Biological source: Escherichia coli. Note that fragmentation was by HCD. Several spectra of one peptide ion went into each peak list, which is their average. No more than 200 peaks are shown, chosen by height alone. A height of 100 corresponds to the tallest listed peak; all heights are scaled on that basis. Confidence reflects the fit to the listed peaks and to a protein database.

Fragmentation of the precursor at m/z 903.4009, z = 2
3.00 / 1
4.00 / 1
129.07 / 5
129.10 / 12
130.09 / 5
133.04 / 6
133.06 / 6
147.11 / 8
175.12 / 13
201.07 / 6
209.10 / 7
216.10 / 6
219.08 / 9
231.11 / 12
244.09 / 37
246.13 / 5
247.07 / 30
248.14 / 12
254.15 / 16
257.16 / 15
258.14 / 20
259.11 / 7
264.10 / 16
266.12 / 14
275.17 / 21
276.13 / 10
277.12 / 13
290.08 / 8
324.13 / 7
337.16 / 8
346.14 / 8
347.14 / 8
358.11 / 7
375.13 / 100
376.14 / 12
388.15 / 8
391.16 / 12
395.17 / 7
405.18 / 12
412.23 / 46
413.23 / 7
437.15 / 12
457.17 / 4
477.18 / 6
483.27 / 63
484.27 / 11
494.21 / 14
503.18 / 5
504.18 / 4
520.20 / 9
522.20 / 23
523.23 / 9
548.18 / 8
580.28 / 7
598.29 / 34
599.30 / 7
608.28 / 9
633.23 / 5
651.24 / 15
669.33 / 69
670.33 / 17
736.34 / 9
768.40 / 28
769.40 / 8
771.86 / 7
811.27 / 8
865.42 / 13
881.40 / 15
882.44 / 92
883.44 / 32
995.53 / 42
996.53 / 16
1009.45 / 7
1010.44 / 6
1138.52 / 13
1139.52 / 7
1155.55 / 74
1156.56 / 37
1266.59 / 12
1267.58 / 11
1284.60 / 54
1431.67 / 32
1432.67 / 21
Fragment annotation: [(147.11, "y1 +K"), (275.17, "y2 +Q"), (412.23, "y3 +H"), (483.27, "y4 +A"), (598.29, "y5 +D"), (669.33, "y6 +A"), (768.40, "y7 +V"), (882.44, "y8 +N"), (995.53, "y9 +I"), (1155.55, "y10 +C[+57.0215]"), (1284.60, "y11 +E"), (1431.67, "y12 +F"), (247.07, "b2 +MD"), (375.13, "b3 +Q"), (522.20, "b4 +F"), (651.24, "b5 +E"), (811.27, "b6 +C[+57.0215]"), (129.10, "y1-H2O"), (130.09, "y1-NH3"), (257.16, "y2-H2O"), (258.14, "y2-NH3"), (580.28, "y5-H2O"), (865.42, "y8-NH3"), (1266.59, "y11-H2O"), (771.86, "y13-NH3(2+)"), (358.11, "b3-NH3"), (633.23, "b5-H2O"), (219.08, "a2"), (347.14, "a3"), (494.21, "a4"), (209.10, "internal-AH"), (216.10, "internal-DQ-CO"), (244.09, "internal-DQ"), (248.14, "internal-QF-CO"), (259.11, "internal-FE-H2O"), (266.12, "internal-HQ"), (276.13, "internal-QF"), (277.12, "internal-FE"), (290.08, "internal-EC[+57.0215]"), (324.13, "internal-DAH"), (337.16, "internal-AHQ"), (391.16, "internal-DQF"), (395.17, "internal-ADAH"), (405.18, "internal-QFE"), (437.15, "internal-FEC[+57.0215]"), (520.20, "internal-DQFE"), (133.04, "imm C(cam)"), (376.14, "b3 isotope"), (413.23, "y3 isotope"), (484.27, "y4 isotope"), (599.30, "y5 isotope"), (670.33, "y6 isotope"), (769.40, "y7 isotope"), (883.44, "y8 isotope"), (996.53, "y9 isotope"), (1156.56, "y10 isotope"), (1267.58, "y11-H2O isotope"), (1432.67, "y12 isotope")]
Candidates, best first:
* MDQFEC[+57.0215]INVADAHQK, high
Explained intensity: 86%
Bonds covered: 13 of 14
Protein's organism: Escherichia coli
Order not shown by the fragments: M1-D2